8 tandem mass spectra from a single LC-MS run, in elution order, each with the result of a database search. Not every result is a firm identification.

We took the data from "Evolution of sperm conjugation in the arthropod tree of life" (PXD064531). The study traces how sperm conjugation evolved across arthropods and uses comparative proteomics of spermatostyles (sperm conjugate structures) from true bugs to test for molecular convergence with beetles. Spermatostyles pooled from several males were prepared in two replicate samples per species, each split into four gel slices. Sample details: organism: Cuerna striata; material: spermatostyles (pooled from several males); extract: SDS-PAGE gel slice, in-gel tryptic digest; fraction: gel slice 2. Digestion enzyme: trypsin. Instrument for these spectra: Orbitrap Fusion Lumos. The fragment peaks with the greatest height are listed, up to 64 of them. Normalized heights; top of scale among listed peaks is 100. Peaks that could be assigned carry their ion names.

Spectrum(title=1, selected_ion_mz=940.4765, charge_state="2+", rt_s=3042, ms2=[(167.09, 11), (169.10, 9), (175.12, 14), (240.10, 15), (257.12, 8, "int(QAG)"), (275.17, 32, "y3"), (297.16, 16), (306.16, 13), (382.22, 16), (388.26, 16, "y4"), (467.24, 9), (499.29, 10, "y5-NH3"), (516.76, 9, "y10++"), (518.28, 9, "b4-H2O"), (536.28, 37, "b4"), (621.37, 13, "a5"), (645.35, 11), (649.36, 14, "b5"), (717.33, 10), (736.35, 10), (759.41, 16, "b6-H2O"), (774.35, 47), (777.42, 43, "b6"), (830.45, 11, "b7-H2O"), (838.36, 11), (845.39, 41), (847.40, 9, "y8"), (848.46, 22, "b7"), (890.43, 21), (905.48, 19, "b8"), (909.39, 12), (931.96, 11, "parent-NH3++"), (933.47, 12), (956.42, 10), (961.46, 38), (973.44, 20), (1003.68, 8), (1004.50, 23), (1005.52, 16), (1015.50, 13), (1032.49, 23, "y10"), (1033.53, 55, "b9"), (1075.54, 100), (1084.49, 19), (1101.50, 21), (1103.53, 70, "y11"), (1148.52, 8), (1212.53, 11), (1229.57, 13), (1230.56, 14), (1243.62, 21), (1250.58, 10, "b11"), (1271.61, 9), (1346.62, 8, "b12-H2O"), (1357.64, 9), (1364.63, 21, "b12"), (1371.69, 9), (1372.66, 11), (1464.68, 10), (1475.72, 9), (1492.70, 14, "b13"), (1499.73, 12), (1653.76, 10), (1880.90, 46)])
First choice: EIVH[+57.0215]LQAGQC[+57.0215]GNQIGAK 0.35 or EIVH[+57.0215]IQAGQC[+57.0215]GNQIGAK 0.35 or anything else 0.30

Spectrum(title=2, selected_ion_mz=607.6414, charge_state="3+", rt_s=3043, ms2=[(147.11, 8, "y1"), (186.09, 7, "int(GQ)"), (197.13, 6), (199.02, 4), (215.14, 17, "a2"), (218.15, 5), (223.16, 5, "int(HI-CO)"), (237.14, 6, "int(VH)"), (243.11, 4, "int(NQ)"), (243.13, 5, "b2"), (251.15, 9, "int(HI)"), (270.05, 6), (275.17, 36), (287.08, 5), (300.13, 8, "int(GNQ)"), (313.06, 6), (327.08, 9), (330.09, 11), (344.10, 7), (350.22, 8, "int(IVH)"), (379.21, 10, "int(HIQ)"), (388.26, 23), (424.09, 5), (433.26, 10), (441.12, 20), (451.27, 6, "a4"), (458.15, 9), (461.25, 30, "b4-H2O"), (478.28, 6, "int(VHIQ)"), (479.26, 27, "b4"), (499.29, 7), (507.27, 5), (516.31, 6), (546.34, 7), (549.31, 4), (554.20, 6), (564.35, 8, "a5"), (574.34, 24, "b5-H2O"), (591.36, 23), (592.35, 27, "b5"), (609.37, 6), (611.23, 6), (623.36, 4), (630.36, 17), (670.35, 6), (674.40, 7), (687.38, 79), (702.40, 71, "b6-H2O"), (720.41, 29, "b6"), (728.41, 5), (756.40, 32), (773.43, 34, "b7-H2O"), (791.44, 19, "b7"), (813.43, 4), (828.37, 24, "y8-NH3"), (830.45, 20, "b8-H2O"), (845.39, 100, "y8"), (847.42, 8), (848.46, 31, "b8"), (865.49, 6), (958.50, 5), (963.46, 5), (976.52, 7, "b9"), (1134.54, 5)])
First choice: EIVHIQAGQC[+57.0215]GNQIGS[-18.0106]K 0.75 or anything else 0.25

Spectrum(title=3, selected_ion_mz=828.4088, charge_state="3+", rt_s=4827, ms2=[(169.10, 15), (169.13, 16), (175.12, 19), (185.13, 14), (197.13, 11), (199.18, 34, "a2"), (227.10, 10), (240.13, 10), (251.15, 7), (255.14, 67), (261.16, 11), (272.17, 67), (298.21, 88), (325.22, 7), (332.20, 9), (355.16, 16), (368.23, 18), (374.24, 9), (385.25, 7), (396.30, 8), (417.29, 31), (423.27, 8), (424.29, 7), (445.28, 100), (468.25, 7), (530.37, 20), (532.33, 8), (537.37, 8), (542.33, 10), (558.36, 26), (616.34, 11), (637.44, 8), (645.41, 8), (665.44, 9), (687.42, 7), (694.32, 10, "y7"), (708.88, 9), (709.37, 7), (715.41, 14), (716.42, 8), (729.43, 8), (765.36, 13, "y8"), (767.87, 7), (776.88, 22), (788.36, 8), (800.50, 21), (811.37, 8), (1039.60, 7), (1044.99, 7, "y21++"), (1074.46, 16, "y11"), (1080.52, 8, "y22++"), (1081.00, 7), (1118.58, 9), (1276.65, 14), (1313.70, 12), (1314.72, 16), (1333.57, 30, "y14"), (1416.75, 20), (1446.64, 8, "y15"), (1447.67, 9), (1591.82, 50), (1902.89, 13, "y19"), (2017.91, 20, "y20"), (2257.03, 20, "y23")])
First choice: IIPAADLSQQISTAGTEASGTGNMK with a sodium ion in place of a proton (+21.982 Da) (unlocalised) 0.40 or anything else 0.60

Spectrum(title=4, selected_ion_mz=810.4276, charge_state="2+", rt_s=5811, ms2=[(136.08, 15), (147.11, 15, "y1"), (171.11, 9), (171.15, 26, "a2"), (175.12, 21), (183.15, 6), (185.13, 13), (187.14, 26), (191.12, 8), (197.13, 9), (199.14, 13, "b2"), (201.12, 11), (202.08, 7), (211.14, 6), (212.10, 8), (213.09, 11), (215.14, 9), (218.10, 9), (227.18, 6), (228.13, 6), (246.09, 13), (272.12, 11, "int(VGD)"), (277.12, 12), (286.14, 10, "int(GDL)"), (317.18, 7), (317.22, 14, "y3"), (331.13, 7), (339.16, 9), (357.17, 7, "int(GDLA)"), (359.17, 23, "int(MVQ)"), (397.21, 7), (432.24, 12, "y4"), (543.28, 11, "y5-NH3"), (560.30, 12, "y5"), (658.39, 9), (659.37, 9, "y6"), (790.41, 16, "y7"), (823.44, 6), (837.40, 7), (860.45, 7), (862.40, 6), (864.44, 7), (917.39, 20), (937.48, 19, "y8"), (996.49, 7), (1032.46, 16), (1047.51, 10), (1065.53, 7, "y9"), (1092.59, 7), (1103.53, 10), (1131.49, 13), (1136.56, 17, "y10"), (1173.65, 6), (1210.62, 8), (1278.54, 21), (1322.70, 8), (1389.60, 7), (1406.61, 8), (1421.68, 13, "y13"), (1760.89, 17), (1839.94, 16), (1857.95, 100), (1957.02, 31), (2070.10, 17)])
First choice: VVGDLAQFMVQN[+0.9840]GLK 0.99

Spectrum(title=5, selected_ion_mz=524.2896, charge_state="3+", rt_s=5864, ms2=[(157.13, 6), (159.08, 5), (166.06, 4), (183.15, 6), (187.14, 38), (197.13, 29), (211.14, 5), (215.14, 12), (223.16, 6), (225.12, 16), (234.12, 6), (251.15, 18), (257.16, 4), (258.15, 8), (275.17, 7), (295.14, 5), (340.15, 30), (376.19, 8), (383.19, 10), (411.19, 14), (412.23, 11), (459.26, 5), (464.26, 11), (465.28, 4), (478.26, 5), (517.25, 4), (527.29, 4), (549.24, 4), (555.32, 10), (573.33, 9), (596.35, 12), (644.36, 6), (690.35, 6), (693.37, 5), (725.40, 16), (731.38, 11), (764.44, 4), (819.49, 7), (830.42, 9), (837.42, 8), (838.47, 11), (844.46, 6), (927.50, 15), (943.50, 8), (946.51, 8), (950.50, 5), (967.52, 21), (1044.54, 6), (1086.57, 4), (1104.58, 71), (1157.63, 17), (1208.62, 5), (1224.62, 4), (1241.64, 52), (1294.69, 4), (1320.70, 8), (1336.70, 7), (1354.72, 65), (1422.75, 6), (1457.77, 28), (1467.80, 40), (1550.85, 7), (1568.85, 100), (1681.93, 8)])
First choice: unknown

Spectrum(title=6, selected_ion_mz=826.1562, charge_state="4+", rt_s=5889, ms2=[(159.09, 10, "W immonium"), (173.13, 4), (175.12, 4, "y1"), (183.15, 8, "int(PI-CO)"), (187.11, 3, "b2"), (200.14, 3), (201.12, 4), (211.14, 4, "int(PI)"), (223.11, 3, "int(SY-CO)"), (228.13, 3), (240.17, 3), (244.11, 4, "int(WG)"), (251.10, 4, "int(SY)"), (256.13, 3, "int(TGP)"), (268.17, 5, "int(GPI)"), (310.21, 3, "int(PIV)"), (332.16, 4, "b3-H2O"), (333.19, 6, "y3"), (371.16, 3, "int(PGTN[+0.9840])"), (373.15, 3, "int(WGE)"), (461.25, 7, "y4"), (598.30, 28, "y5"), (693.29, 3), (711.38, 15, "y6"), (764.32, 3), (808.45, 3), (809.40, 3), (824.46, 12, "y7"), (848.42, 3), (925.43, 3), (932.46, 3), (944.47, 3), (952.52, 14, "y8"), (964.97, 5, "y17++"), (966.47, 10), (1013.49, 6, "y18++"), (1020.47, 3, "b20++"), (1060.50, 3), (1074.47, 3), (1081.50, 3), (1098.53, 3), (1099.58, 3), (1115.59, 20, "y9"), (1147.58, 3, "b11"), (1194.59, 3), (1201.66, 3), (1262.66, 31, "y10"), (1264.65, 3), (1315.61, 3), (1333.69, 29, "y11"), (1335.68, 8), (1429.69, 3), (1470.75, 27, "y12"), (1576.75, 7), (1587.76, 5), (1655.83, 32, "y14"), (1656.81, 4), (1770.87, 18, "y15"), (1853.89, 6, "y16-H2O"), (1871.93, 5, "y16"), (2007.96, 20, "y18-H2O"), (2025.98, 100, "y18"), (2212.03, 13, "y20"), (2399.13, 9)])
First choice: VSYSTGPIVWGEPGTN[+0.9840]GQHAFYQLIHQGTR 0.90

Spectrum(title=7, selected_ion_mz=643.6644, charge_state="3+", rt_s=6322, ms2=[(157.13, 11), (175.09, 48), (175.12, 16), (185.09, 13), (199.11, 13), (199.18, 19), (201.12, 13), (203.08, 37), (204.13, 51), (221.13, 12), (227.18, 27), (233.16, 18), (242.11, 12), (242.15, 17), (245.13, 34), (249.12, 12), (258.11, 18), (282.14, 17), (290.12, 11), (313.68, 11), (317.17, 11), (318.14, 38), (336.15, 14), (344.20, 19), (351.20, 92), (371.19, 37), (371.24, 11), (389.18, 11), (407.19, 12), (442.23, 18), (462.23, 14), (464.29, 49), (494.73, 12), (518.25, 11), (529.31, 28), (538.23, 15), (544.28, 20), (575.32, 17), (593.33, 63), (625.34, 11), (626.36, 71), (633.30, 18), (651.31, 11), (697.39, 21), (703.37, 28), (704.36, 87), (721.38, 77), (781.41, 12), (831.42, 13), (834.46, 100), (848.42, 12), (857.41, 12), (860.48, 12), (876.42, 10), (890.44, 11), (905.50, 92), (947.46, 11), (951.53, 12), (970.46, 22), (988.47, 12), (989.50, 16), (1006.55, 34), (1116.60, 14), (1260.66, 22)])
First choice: none found

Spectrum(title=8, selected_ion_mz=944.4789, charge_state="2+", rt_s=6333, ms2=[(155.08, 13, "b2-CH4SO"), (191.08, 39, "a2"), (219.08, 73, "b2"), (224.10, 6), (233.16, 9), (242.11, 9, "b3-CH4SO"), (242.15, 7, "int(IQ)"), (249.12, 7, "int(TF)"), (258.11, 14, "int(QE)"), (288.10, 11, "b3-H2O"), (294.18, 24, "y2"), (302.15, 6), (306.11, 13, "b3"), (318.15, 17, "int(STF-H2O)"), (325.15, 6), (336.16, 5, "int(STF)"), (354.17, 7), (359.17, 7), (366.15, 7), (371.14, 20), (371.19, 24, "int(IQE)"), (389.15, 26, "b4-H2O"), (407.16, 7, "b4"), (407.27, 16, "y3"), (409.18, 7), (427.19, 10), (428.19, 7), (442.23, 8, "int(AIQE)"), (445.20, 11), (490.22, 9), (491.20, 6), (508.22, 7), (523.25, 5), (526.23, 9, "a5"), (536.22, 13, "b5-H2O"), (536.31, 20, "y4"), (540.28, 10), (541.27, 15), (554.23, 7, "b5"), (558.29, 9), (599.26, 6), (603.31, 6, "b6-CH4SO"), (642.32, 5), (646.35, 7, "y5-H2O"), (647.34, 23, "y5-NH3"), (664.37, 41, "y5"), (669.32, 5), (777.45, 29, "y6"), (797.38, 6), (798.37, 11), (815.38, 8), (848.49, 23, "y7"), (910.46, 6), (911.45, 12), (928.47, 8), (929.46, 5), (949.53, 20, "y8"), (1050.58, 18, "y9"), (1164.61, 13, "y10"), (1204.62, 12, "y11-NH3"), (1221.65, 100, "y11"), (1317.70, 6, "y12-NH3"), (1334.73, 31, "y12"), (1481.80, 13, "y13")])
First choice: M[+15.9949]ASTFIGNTTAIQELFK 0.50 or MSSTFIGNTTAIQELFK 0.40